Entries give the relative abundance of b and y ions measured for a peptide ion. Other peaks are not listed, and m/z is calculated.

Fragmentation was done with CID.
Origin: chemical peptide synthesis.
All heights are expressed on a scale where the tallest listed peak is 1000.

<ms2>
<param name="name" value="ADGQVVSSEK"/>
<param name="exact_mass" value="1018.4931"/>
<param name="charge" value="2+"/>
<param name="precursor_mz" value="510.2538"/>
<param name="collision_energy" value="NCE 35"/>
<m_z>147.113 187.071 244.093 276.155 363.187 372.151 388.711 417.222 450.219 471.220 474.735 549.288 570.288 648.356 657.320 744.352 776.415 833.436 873.395 948.463</m_z>
<y>6 105 33 53 226 205 22 187 877 529 107 1000 337 844 139 40 74 445 110 28</y>
<ion>"y1" "b2" "b3" "y2" "y3" "b4" "y7^2" "y8^2" "y4" "b5" "y9^2" "y5" "b6" "y6" "b7" "b8" "y7" "y8" "b9" "y9"</ion>
</ms2>

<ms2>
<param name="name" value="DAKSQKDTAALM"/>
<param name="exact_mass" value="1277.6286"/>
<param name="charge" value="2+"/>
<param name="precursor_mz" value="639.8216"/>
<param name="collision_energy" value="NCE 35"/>
<m_z>187.071 263.142 315.166 334.180 375.197 387.193 402.198 405.217 437.717 473.235 482.742 506.264 508.754 530.257 546.790 565.296 582.308 621.291 658.352 749.386 773.379 874.427 877.445 945.464 964.477 1016.501 1092.572 1129.585 1163.609</m_z>
<y>25 137 53 22 8 14 71 21 25 71 22 38 162 189 279 1000 497 172 104 92 98 54 83 144 269 333 9 47 1</y>
<ion>"b2" "y2" "b3" "y3" "y7^2" "b7^2" "b4" "y4" "b8^2" "b9^2" "y9^2" "y5" "b10^2" "b5" "y10^2" "b11^2" "y11^2" "y6" "b6" "y7" "b7" "b8" "y8" "b9" "y9" "b10" "y10" "b11" "y11"</ion>
</ms2>

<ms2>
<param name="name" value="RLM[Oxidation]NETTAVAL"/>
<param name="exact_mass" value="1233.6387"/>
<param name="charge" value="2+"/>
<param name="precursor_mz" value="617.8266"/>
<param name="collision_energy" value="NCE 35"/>
<m_z>203.139 270.192 302.207 373.245 381.184 417.228 467.227 474.292 516.761 531.271 552.279 575.340 660.313 704.383 761.361 818.425 862.409 933.446 965.461 1032.514 1078.545 1103.551</m_z>
<y>47 1 16 11 2 8 113 12 754 7 1000 6 12 3 9 2 16 104 1 185 1 11</y>
<ion>"y2" "b2" "y3" "y4" "b6^2" "b3" "b8^2" "y5" "b9^2" "b4" "b10^2" "y6" "b5" "y7" "b6" "y8" "b7" "b8" "y9" "b9" "y10" "b10"</ion>
</ms2>